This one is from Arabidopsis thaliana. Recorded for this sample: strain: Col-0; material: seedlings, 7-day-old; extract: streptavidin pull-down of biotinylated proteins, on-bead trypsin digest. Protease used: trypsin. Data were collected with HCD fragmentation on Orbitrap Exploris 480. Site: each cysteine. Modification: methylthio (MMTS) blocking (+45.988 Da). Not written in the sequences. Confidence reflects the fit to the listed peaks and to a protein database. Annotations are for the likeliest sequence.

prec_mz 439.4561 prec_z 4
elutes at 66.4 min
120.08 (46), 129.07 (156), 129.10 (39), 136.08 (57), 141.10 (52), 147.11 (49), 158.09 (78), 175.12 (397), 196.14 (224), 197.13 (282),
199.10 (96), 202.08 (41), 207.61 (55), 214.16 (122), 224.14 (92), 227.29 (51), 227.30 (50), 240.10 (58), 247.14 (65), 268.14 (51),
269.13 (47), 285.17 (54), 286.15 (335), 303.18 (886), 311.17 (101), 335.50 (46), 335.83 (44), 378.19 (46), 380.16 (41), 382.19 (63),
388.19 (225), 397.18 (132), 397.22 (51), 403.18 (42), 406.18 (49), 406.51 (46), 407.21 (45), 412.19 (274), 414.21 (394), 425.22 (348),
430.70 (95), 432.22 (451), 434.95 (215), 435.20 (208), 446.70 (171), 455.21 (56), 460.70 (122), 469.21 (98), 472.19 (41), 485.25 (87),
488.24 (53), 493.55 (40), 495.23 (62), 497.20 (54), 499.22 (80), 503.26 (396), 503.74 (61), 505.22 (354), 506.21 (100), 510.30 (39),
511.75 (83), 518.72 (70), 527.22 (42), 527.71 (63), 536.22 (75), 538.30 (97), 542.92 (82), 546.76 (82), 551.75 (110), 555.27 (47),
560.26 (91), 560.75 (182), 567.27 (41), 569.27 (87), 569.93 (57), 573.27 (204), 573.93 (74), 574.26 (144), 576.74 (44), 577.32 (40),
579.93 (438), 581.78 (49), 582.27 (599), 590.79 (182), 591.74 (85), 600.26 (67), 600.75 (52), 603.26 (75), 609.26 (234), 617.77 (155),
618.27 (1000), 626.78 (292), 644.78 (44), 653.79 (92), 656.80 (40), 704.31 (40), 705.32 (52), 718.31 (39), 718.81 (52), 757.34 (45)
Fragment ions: 175.12 is y1+; 303.18 is y2+; 432.22 is y3+; 503.26 is y4+; 472.19 is y8++; 536.22 is y9++; 600.26 is y10++; 656.80 is y11++; 757.34 is y13++; 158.09 is y1-NH3+; 285.17 is y2-H2O+; 286.15 is y2-NH3+; 414.21 is y3-H2O+; 207.61 is y3-H2O++; 485.25 is y4-H2O+; 527.22 is y9-H2O++; 527.71 is y9-NH3++; 591.74 is y10-NH3++; 705.32 is y12-NH3++; 224.14 is b2-H2O+; 311.17 is b3-H2O+; 425.22 is b4-H2O+; 538.30 is b5-H2O+; 214.16 is a2+; 434.95 is precursor-H2O++++; 435.20 is precursor-NH3++++
Peptide: QISNLQQSISDAEQR with a potassium ion in place of a proton (+37.956 Da) (unlocalised)
Probability correct: 0.90
Alternative assignments: -
Protein: Keratin, type II cytoskeletal 1 (KRT1, P04264); Protein positions: 418-432; Taxon: Homo sapiens; Measured neutral mass: 1753.795 Da